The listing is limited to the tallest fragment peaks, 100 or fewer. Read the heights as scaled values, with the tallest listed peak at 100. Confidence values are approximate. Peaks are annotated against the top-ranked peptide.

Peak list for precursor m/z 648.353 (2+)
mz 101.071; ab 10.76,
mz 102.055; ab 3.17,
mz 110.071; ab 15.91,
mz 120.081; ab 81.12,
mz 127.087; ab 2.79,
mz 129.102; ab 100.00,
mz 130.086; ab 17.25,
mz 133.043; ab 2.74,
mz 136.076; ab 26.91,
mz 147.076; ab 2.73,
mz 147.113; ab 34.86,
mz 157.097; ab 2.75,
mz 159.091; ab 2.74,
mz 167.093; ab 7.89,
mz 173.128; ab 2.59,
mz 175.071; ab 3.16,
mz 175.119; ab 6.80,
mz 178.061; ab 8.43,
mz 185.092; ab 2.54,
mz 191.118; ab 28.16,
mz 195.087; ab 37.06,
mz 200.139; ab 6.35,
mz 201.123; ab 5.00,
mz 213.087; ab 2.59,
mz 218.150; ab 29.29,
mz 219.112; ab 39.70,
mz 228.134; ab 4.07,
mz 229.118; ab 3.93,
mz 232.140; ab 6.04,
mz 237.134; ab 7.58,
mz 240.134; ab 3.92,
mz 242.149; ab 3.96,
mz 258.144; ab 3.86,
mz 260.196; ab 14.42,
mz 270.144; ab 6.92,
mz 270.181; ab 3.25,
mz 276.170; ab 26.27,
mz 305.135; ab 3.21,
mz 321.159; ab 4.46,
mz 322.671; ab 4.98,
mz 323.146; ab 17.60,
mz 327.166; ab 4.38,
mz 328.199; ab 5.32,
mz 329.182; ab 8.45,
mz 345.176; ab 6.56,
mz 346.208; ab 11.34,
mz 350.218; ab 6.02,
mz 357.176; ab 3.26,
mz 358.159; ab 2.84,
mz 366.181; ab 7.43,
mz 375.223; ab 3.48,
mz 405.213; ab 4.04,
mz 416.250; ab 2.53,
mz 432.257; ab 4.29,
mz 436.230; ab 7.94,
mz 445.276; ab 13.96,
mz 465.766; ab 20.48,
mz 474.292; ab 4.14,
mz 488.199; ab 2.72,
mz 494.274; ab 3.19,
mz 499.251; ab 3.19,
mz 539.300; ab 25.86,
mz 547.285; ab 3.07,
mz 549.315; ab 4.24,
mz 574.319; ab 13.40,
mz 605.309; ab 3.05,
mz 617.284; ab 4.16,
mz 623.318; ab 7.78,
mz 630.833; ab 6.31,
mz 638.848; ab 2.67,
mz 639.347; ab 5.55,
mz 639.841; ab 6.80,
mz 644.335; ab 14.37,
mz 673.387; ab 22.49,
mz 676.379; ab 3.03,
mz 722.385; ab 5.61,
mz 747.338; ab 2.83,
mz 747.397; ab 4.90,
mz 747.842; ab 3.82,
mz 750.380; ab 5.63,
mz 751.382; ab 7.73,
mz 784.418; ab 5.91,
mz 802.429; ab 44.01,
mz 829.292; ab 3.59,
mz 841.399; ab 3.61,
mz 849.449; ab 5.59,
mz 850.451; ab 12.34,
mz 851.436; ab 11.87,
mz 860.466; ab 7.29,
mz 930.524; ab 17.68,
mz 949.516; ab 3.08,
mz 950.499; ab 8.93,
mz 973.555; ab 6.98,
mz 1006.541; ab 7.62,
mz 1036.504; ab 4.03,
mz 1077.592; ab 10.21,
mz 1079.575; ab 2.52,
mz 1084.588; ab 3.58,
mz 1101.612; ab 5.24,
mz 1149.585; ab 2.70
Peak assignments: y(1) +K at 147.11 | y(2) +A at 218.15 | y(3) +Q at 346.21 | y(4) +V at 445.28 | y(5) +E at 574.32 | y(6) +V at 673.39 | y(7) +E at 802.43 | y(8) +K at 930.52 | y(8) 2+ at 465.77 | y(9) +F at 1077.59 | y(9) 2+ at 539.30 | b(2) +FA at 219.11 | b(3) +F at 366.18 | b(4) +K at 494.27 | b(5) +E at 623.32 | b(6) +V at 722.39 | b(7) +E at 851.44 | b(8) +V at 950.50 | b(10) +QA at 1149.59 | y(1)-H2O at 129.10 | y(1)-NH3 at 130.09 | y(2)-H2O at 200.14 | y(2)-NH3 at 201.12 | y(3)-H2O at 328.20 | y(3)-NH3 at 329.18 | y(7)-H2O at 784.42 | b(5)-H2O at 605.31 | a(2) at 191.12 | parent-H2O 2+ at 639.35 | parent-NH3 2+ at 639.84 | internal VQ at 228.13 | internal EV at 229.12 | internal KE-H2O at 240.13 | internal KE at 258.14 | internal FK at 276.17 | internal EVQ at 357.18 | internal EVE at 358.16 | internal FKE at 405.21 | Imm-Q at 101.07 | Imm-E at 102.06 | Imm-F at 120.08
ID: FAFKEVEVQAK
Probability: 99%
Competing matches: none
Modifications: none; Chemical formula: C61H94N14O17; Calculated mass: 1294.6921 Da; Matched intensity: 64%; Bonds covered: 9 of 10; Source protein: pre-rRNA 2'-O-ribose RNA methyltransferase FTSJ3 (FTSJ3, Q8IY81); Taxon: Homo sapiens; Residues the ladder does not order: F1-A2

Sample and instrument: The sample originates from Homo sapiens. Sample details: method: strong cation exchange fractionation; extract: strong cation exchange peptide fraction; fraction: SCX fraction X. Digest: trypsin. Dissociation method: HCD.